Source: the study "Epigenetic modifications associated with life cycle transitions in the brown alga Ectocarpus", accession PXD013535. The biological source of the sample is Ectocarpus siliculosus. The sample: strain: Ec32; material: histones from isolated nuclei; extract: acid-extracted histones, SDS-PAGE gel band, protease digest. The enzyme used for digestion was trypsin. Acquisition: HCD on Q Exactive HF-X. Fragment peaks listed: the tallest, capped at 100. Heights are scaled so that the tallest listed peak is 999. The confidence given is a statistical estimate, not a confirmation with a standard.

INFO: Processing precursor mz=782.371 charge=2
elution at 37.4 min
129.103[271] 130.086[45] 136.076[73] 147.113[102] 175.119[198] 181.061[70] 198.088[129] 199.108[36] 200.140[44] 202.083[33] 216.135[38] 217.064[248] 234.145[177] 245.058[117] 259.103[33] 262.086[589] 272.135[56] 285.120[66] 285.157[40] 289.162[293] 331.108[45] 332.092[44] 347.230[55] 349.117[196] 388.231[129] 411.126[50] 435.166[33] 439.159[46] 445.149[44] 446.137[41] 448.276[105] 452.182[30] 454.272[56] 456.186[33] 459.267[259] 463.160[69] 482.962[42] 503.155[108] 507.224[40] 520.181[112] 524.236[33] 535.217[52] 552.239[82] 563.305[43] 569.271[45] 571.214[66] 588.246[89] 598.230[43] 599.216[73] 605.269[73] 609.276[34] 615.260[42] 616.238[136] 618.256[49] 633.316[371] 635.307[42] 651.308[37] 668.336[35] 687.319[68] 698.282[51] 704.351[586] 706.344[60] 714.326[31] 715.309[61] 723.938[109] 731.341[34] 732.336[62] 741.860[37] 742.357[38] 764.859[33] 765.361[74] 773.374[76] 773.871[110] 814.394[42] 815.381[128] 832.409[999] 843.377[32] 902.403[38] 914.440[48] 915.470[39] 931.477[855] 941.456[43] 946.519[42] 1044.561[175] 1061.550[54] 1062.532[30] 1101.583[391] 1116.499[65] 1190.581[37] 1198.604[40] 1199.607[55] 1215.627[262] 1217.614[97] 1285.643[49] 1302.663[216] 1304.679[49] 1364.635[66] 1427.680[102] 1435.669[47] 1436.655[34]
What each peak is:
mz,ion
175.12,y1
198.09,b2-64
202.08,internal-NS
245.06,b2-17
259.10,internal-SNG
262.09,b2
272.14,y2-17
285.12,b3-64
285.16,internal-NGL
289.16,y2
331.11,b3-18
332.09,b3-17
349.12,b3
388.23,y3
435.17,a4
445.15,b4-18
446.14,b4-17
456.19,b5-64
459.27,y4
463.16,b4
503.16,b5-17
520.18,b5
569.27,b6-64
615.26,b6-18
616.24,b6-17
633.32,y5
668.34,b7-64
687.32,y6-17
704.35,y6
714.33,b7-18
715.31,b7-17
732.34,b7
815.38,y7-17
832.41,y7
931.48,y8
1044.56,y9
1101.58,y10
1198.60,y11-17
1199.61,y11-17 M+1
1215.63,y11
1285.64,y12-17
1302.66,y12
Possible sequences: {"M(ox)NSNGLVQAC(pam)AVNR": "very likely, 90%"}
PTMs: oxidation on M1 and propionamide on C10
Monoisotopic mass: 1562.7293 Da
Backbone bonds with an ion: 12 of 13
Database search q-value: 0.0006
Protein: Voltage dependent anion channel (VDAC, D8LG27)
Position in protein: 278-291
Observed mass: 1562.727 Da
Residues the ladder does not order: M1-N2